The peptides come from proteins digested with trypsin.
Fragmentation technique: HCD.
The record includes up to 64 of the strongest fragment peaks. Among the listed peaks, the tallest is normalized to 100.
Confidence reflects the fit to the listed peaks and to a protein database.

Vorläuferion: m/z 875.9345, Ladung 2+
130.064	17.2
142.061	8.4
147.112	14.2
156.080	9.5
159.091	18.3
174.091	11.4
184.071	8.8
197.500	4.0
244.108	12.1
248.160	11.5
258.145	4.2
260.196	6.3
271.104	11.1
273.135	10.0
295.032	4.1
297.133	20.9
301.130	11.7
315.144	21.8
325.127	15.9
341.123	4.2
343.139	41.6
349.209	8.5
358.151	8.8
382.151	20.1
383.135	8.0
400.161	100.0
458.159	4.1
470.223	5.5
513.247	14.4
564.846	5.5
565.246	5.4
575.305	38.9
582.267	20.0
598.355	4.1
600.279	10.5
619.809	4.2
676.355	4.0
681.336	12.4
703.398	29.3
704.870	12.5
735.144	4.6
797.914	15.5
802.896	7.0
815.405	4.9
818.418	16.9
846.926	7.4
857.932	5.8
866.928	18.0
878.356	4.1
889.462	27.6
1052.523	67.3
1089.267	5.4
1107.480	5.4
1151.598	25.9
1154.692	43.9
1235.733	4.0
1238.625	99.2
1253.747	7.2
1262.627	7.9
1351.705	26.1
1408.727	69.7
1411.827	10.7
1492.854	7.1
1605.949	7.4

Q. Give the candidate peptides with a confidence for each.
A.
1) [+42.0106]-NWGLSVYADKPETTK, 99%

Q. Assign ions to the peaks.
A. 400.161 -> b3 | 1238.625 -> y11 | 1408.727 -> y13 | 1052.523 -> y9 | 343.139 -> b2 | 575.305 -> y5 | 703.398 -> y6 | 889.462 -> y8 | 1351.705 -> y12 | 1151.598 -> y10 | 315.144 -> a2 | 382.151 -> b3-H2O | 582.267 -> b5-H2O | 159.091 -> W immonium | 866.928 -> precursor-H2O^2 | 818.418 -> y7 | 325.127 -> b2-H2O | 797.914 -> y14^2 | 513.247 -> b4 | 147.112 -> y1 | 704.870 -> y13^2 | 681.336 -> b6-H2O | 244.108 -> int WG | 248.160 -> y2 | 600.279 -> b5 | 349.209 -> y3 | 383.135 -> b3-NH3 | 802.896 -> b14^2 | 470.223 -> int DKPE | 258.145 -> int GLS | 619.809 -> y11^2 | 676.355 -> y12^2

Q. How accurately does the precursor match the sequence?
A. Calculated m/z 875.9360 implies an error of -1.7 ppm.